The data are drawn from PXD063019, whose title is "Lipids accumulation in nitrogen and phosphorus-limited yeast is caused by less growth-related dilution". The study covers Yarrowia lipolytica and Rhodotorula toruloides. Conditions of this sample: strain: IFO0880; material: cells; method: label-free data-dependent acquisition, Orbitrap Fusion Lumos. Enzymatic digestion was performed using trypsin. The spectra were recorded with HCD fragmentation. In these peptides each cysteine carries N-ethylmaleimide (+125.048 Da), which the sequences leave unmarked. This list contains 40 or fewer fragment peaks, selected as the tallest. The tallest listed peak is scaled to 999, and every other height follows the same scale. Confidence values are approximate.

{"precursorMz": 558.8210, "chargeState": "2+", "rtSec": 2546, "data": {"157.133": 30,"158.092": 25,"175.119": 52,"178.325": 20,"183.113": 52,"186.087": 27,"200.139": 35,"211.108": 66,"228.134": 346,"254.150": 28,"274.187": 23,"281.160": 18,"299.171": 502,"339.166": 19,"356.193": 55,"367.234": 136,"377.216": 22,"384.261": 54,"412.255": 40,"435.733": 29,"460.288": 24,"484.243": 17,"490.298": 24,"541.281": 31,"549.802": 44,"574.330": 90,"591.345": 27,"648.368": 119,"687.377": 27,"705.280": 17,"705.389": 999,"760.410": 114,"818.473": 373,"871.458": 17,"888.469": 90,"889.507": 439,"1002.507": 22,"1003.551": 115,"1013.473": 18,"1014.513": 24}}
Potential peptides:
#1 INAIGGTLTTR - near certain, 99%
Molecular formula: C47H85N15O16 | Calculated mass: 1115.6299 Da | Precursor mass error: -2.2 ppm | Matched intensity: 80% | Cleavages seen: 9 of 10
Peak assignments:
158.09,y1-NH3
175.12,y1
186.09,int. NA
200.14,a2
211.11,b2-NH3
228.13,b2
281.16,b3-H2O
299.17,b3
356.19,int. NAIG
377.22,y3
384.26,a4
412.26,b4
490.30,y4
591.35,y5
648.37,y6
687.38,y7-H2O
705.39,y7
818.47,y8
889.51,y9
1003.55,y10